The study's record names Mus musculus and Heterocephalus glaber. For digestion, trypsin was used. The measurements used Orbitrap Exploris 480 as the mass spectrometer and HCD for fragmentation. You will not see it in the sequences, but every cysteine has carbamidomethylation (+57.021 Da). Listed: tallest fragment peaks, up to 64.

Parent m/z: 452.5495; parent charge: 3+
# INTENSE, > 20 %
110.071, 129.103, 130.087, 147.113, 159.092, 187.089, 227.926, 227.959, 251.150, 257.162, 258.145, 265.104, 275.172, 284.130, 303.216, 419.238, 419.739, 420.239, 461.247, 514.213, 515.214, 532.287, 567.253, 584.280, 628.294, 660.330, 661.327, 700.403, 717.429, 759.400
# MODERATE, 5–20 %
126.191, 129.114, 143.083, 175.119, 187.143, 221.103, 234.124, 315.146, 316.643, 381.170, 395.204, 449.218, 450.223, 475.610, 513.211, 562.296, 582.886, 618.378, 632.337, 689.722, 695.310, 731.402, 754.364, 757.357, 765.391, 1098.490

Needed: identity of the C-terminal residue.
Lysine [K].

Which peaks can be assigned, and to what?
110.071 immonium H
129.103 y1-H2O
147.113 y1
251.150 b2
567.253 b6
532.287 y4
258.145 y2-NH3
130.087 y1-NH3
159.092 immonium W
461.247 y3
275.172 y2
661.327 y5
257.162 y2-H2O
284.130 b6^2
695.310 b7
395.204 b4

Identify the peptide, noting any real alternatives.
LHGSGDQEAWQK
Probability correct: 99%